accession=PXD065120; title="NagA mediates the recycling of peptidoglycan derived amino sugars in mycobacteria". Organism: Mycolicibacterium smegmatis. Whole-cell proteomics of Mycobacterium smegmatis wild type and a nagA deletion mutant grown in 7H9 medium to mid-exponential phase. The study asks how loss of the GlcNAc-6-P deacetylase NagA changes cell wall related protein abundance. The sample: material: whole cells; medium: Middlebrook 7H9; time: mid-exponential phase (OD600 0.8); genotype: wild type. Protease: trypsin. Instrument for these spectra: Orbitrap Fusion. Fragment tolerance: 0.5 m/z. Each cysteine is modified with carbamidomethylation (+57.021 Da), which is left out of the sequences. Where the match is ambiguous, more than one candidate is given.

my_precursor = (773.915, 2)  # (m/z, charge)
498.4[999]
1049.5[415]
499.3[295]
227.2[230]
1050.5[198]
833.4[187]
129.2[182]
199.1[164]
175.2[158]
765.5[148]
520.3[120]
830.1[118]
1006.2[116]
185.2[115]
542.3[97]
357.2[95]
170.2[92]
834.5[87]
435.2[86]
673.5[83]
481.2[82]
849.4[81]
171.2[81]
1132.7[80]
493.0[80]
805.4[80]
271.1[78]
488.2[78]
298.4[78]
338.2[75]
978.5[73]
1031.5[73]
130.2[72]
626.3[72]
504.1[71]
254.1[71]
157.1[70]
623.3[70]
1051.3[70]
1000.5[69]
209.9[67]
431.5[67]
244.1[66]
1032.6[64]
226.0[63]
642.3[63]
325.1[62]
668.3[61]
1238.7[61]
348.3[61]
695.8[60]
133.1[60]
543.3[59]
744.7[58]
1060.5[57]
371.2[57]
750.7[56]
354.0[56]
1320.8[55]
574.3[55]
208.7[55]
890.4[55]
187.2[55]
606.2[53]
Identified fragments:
175.2	y1 +R
498.4	y4 +PLL
833.4	b7
1049.5	b9 +TD
157.1	y1-H2O
481.2	y4-NH3
1031.5	b9-H2O
129.2	a1
371.2	a3
805.4	a7
499.3	y4 isotope
834.5	b7 isotope
1050.5	b9 isotope
Interpretation: RLEATFDTDPLLR - 90%
Modifications: none
Formula: C68H111N19O22
Intensity explained: 42%
Protein's organism: Mycolicibacterium smegmatis